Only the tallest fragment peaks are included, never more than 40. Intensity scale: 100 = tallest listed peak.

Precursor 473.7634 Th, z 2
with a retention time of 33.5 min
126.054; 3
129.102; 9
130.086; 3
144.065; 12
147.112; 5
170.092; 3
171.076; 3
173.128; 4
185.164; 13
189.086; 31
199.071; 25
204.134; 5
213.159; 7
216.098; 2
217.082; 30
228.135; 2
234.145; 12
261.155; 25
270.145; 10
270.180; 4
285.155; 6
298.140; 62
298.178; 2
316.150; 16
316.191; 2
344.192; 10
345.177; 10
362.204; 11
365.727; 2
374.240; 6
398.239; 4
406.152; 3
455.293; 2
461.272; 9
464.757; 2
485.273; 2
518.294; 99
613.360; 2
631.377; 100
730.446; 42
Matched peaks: 147.112: y1 +K, 234.145: y2 +S, 362.204: y3 +Q, 461.272: y4 +V, 518.294: y5 +G, 631.377: y6 +L, 316.191: y6 2+, 730.446: y7 +V, 365.727: y7 2+, 217.082: b2 +DT, 316.150: b3 +V, 129.102: y1-H2O, 130.086: y1-NH3, 344.192: y3-H2O, 345.177: y3-NH3, 199.071: b2-H2O, 298.140: b3-H2O, 189.086: a2, 464.757: parent-H2O 2+, 185.164: internal-VL-CO, 213.159: internal-VL, 216.098: internal-QS, 228.135: internal-VQ, 270.180: internal-VLG, 285.155: internal-GVQ, 398.239: internal-LGVQ
Putative peptide: DTVLGVQSK
Conf.: 99%
Competing matches: none
Molecular formula: C40H71N11O15
Mass error: -0.9 ppm
Intensity explained: 86%
Bond coverage: 7 of 8
Precursor neutral mass: 945.512 Da

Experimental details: The study covers Yarrowia lipolytica and Rhodotorula toruloides. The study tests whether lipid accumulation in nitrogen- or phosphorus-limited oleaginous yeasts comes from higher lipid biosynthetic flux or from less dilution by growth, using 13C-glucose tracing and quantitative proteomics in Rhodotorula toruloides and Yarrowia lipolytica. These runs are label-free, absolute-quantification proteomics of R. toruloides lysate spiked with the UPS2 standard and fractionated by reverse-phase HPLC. Experimental condition: strain: IFO0880; material: cells; method: label-free data-dependent acquisition, Orbitrap Fusion Lumos. Proteins were proteolysed with trypsin. Fragmentation used: HCD.